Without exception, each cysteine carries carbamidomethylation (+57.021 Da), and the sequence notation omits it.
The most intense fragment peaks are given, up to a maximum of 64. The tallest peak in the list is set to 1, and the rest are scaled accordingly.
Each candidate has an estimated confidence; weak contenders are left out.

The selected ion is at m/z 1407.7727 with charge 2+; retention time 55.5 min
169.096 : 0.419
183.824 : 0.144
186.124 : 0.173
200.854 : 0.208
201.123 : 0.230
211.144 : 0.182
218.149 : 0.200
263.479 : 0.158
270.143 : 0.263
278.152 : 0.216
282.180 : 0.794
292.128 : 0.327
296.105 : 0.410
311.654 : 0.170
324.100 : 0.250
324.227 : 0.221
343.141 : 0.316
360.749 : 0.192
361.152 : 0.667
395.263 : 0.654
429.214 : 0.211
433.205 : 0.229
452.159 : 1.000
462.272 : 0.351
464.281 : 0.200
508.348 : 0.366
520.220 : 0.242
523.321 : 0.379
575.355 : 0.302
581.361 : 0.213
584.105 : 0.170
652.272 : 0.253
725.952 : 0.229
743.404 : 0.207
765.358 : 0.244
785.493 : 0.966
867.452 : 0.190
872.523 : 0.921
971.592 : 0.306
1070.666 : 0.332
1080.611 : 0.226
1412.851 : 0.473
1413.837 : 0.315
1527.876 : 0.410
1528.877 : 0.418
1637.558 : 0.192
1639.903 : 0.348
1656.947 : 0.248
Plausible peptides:
1. SLCYQLPALIQDGTAIVVSPLIALMK [near certain, 99%]
Calculated mass: 2813.5435 Da
Error: -4.5 ppm
Cleavages seen: 13 of 25
Source protein: DNA helicase RecQ (Fjoh_0281, A5FNA4)
Taxon: Flavobacterium johnsoniae
Precursor neutral mass: 2813.531 Da
Assigned peaks: 452.16: internal-CYQ, 785.49: y(7), 872.52: y(8), 282.18: internal-LPA, 361.15: b(3), 395.26: internal-LPAL, 1412.85: y(14), 1528.88: y(15) isotope, 1527.88: y(15), 523.32: internal-PALIQ, 508.35: internal-PLIAL, 462.27: y(4), 1070.67: y(10), 343.14: b(3)-H2O, 971.59: y(9), 575.36: y(5), 652.27: b(5), 765.36: b(6), 201.12: b(2), 324.23: internal-PLI, 278.15: y(2)

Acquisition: Biological source: Flavobacterium johnsoniae UW101. Protease used: trypsin. The data come from Orbitrap Fusion Lumos.